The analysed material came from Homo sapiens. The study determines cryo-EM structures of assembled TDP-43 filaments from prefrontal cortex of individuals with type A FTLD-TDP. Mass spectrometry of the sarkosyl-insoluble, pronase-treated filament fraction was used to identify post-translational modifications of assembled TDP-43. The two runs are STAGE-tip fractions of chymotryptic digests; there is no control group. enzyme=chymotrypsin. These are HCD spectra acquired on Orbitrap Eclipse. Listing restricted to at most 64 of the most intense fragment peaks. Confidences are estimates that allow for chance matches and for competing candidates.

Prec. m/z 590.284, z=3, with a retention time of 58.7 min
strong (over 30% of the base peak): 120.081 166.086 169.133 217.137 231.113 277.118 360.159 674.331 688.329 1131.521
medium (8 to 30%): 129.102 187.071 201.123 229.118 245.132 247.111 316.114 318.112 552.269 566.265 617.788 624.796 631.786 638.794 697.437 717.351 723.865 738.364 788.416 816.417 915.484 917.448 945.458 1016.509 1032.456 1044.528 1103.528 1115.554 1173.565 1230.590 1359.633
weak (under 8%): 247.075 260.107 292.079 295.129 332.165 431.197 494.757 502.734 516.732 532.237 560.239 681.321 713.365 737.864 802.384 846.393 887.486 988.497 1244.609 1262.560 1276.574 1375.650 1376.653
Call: LMDAEGKSRGC(cam)AVVEF
Confidence: very high
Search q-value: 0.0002
Protein match: Heterogeneous nuclear ribonucleoprotein M (HNRNPM, P52272)
Species: Homo sapiens
Stretches of unproven order: L1-M2, G6-R9, G10-A12
Fragment matches:
* 166.086 = y1+
* 120.081 = immonium F
* 277.118 = y2-H2O+
* 217.137 = a2+
* 688.329 = b13++
* 360.159 = b3+
* 638.794 = b12++
* 245.132 = b2+
* 229.118 = internal VE
* 201.123 = internal VE-CO
* 187.071 = internal DA
* 738.364 = b14++ M+1
* 318.112 = internal MDA
* 316.114 = internal DAE
* 431.197 = b4+
* 737.864 = b14++
* 560.239 = b5+
* 247.075 = internal MD
* 1276.574 = b12+
* 1376.653 = b13+ M+1
* 1375.650 = b13+
* 802.384 = b15++
* 988.497 = b9+
* 332.165 = a3+
* 295.129 = y2+